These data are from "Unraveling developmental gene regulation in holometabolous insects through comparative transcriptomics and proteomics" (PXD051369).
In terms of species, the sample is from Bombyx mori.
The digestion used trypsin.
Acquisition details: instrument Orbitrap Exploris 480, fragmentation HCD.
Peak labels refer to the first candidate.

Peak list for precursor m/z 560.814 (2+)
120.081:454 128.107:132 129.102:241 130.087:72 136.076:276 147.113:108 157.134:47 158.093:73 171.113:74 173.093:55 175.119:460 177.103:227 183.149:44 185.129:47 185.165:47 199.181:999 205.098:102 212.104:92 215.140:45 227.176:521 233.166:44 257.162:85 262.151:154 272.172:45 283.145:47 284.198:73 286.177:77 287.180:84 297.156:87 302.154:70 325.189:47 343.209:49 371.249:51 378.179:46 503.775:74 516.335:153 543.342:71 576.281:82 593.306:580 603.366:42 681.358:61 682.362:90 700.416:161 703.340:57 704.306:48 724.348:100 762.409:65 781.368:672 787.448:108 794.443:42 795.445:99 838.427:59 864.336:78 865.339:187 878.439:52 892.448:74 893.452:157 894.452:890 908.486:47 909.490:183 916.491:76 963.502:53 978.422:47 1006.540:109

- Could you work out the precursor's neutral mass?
  M = (m/z − 1.00728) × 2 = 1119.613 Da.

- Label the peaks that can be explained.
  175.119 (y1) | 593.306 (y5) | 297.156 (y5++) | 724.348 (y6) | 781.368 (y7) | 894.452 (y8) | 227.176 (b2) | 158.093 (y1-NH3) | 378.179 (y3-NH3) | 576.281 (y5-NH3) | 199.181 (a2) | 171.113 (internal IG) | 284.198 (internal IIG) | 302.154 (internal IGM) | 136.076 (imm Y)

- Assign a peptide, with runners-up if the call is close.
  LIIGMPTYGR
Match probability: 0.99

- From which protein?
  Chitinase (A0A8R2M1Y3), residues 362 to 371; it is shared, with other genes numbering 1.

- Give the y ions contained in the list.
  y1, y5, y6, y7 and y8.

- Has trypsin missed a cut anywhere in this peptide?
  None.

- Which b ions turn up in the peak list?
  b2.